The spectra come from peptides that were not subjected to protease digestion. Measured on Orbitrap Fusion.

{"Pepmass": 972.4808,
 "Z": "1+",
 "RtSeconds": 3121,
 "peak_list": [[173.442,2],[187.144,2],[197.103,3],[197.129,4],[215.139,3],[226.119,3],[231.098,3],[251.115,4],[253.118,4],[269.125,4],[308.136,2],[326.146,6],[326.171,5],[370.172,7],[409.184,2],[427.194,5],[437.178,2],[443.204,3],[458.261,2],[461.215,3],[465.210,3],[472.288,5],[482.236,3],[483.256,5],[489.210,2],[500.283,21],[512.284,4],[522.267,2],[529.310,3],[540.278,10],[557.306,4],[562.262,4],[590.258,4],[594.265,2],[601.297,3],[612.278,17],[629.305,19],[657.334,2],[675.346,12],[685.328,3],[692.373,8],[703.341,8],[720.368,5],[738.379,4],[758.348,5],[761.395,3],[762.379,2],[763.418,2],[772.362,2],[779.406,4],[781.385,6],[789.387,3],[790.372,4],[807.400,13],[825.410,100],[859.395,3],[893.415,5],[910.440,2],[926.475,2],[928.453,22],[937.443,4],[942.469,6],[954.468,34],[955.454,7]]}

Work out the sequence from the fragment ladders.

The precursor has m/z 972.4808 and charge 1+, which gives a neutral mass of 971.474 Da.

y ladder as read from the C-terminus, with water plus a proton (19.018) as the base:
y2 253.118: +234.100 = tentatively A + Y, or F + S, or H + P, order unknown
y(n) 629.305: +376.187 = residues not identified by this step
y(n) 758.348: +129.043 = E
y(n) 859.395: +101.047 = T
Subtract the last y ion from the whole peptide (MH+): 113.09 = L/I

Starting from a proton (1.007), the b series reads from the N-terminus:
b2 215.139: +214.132 = tentatively L/I + T, order unknown
b4 500.283: +285.144 = tentatively E + R, or V + W, order unknown
b5 557.306: +57.023 = G
b6 720.368: +163.062 = Y
b7 807.400: +87.032 = S
Final b -> MH+ less water: 147.07 = F

Across the two ladders, b 500.283 to the complement of y 629.305: 156.10 = R

Peptide matched to the spectrum: LTERGYSF, computed mass 971.471 Da. The steps do not tell L from I, so the letters chosen there are not shown by the ladders.

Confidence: 99%
Peaks accounted for: a2 187.144, b2 215.139, y2 253.118, a4 472.288, b4-NH3 483.256, b4 500.283, a5 529.310, b5-NH3 540.278, b5 557.306, y5-NH3 612.278, y5 629.305, a6 692.373, b6-NH3 703.341, b6 720.368, y6 758.348, a7 779.406, b7-H2O 789.387, b7-NH3 790.372, b7 807.400, y7 859.395, p-H2O 954.468, p-NH3 955.454